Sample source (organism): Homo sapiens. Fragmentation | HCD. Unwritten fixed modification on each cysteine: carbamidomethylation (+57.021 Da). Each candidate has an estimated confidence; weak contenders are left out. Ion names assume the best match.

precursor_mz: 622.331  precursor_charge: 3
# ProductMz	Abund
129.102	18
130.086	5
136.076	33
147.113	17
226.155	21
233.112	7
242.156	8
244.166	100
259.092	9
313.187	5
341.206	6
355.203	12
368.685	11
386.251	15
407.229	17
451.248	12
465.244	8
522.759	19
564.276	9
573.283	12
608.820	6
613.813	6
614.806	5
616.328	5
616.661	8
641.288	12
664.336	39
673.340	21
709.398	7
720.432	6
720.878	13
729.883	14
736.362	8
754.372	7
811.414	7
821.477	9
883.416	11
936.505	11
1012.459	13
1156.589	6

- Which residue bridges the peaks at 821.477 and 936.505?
  The gap is 115.028, which matches aspartate (D), residue mass 115.027.

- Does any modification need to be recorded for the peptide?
  No, none to report.

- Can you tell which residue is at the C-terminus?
  Lysine, i.e. K.

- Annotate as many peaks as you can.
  {"y1+": 147.11, "y2+": 244.17, "y3+": 407.23, "y6+": 720.43, "y7+": 821.48, "y8+": 936.51, "y10+": 1156.59, "b3+": 386.25, "b4++": 242.16, "b6+": 709.40, "b6++": 355.20, "b8++": 465.24, "b9++": 522.76, "b10++": 573.28, "b12++": 673.34, "b13++": 729.88, "b14++": 811.41, "y1-H2O+": 129.10, "y1-NH3+": 130.09, "y2-H2O+": 226.16, "b10-H2O++": 564.28, "b11-H2O++": 613.81, "b12-H2O++": 664.34, "b13-H2O++": 720.88, "parent-H2O+++": 616.33, "parent-NH3+++": 616.66, "immonium Y": 136.08}

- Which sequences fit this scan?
  RTKPPEGYDTVTLYPK (confidence 99%)

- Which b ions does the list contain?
  b3, b4, b6, b8, b9, b10, b12, b13 and b14.

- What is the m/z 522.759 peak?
  m/z 522.759 corresponds to b9++, i.e. the first 9 residues (RTKPPEGYD), charge 2+.

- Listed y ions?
  y1, y2, y3, y6, y7, y8 and y10.

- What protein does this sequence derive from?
  PDZ and LIM domain protein 3 (PDLIM3, Q53GG5), residues 348 to 363.